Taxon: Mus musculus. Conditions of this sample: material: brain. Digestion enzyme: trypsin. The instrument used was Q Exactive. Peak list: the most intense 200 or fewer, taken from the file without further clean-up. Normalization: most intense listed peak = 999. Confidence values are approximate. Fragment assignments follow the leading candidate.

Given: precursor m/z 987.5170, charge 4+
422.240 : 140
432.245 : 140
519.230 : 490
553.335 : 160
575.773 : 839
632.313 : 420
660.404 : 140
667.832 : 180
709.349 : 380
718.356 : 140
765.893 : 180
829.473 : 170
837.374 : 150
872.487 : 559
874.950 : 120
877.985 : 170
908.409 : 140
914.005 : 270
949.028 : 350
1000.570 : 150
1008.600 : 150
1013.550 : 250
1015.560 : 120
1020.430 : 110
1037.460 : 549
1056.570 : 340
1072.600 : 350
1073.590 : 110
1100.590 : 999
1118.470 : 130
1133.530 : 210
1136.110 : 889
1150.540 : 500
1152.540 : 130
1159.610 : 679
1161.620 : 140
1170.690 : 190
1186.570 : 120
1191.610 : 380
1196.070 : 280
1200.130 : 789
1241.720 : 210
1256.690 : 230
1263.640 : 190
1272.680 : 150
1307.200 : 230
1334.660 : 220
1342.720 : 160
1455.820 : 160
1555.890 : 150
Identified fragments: {"519.230": "b9++", "575.773": "b10++", "632.313": "b11++", "660.404": "y6", "667.832": "b12++", "709.349": "b13-H2O++", "718.356": "b13++", "765.893": "b14-H2O++", "837.374": "b7", "872.487": "y8", "877.985": "y17++", "908.409": "b8", "949.028": "y19++", "1000.570": "y9", "1013.550": "y30+++", "1020.430": "b9-NH3", "1037.460": "b9", "1056.570": "y21++", "1150.540": "b10", "1170.690": "y11", "1241.720": "y12", "1334.660": "b12", "1455.820": "y14"}
Proposed peptide: QVHDEEVAELLATLQASSQAAAEVDVAVAKPDLTSALR with an M+1 precursor
Est. probability: 0.55
Other possibilities: QVHDEEVAELLATLQASSQ[Deamidated]AAAEVDVAVAKPDLTSALR (confidence 0.20); QVHDEEVAELLATLQ[Deamidated]ASSQAAAEVDVAVAKPDLTSALR (confidence 0.10)
Taxon: Mus musculus; Observed mass: 3946.039 Da (M+1 peak)